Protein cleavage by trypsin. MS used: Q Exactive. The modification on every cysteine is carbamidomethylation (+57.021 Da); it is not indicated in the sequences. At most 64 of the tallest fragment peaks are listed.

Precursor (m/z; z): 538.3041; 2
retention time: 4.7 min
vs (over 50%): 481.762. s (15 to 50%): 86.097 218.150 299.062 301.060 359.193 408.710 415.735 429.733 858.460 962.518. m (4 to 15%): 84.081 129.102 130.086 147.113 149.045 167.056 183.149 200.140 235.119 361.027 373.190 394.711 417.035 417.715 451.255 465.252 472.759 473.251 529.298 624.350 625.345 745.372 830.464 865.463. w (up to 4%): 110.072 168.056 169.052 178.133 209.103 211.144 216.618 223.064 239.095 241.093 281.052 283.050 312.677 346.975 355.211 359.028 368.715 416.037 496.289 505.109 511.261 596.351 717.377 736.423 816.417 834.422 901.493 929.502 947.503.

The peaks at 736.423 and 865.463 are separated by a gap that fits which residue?
The spacing of 129.040 matches glutamate (E), whose residue mass is 129.043.

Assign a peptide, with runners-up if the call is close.
IPERQPHAK
Confidence: confident
Runners-up: none

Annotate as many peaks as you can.
147.11,y1
218.15,y2
355.21,y3
736.42,y6
368.72,y6(2+)
865.46,y7
962.52,y8
481.76,y8(2+)
211.14,b2
496.29,b4
624.35,b5
312.68,b5(2+)
858.46,b7
429.73,b7(2+)
929.50,b8
465.25,b8(2+)
129.10,y1-18
130.09,y1-17
200.14,y2-18
472.76,y8-18(2+)
473.25,y8-17(2+)
183.15,a2
596.35,a5
830.46,a7
529.30,prec-18(2+)
209.10,int. HA
235.12,int. PH
511.26,int. PERQ
745.37,int. PERQPH
84.08,imm(K-17)
86.10,imm(L/I)
110.07,imm(H)

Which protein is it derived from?
Catalase (katA, Q0RKZ4), residues 57 to 65.